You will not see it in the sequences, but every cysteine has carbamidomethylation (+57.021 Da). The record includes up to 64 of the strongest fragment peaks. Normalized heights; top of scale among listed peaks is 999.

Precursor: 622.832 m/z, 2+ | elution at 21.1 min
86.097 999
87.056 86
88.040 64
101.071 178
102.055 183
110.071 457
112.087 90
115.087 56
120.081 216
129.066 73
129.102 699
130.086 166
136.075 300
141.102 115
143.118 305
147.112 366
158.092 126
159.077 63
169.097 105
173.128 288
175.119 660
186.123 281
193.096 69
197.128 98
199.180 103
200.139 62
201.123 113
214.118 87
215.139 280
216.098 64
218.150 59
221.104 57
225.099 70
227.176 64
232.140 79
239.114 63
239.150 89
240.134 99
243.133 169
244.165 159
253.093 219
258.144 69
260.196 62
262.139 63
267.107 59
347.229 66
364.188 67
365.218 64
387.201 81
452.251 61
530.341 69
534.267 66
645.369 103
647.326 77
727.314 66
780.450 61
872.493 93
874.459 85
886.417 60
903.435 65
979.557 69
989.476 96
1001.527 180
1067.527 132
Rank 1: VRDNICGALAR (prob. 0.99)
PTMs: only the fixed ones | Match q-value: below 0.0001 | Taxon: Homo sapiens | Measured neutral mass: 1243.649 Da | Residues the ladder does not order: V1-R2, N4-I5, C6-A8, L9-A10
What each peak is: 86.097 L/I immonium; 87.056 N immonium; 88.040 D immonium; 112.087 R-17 immonium; 158.092 y1-17; 175.119 y1; 239.150 b2-17; 647.326 y6; 874.459 y8; 886.417 b8; 989.476 y9

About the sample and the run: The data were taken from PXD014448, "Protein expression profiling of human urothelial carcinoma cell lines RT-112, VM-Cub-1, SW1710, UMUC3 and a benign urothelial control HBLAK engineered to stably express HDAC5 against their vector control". Organism: Homo sapiens. The sample: strain: UM-UC-3; material: cultured cells; genotype: HDAC5 overexpression (lentiviral); health: urothelial carcinoma; medium: DMEM GlutaMAX with 10% fetal calf serum. The protease here was trypsin. Instrument: Q Exactive (fragmentation by HCD).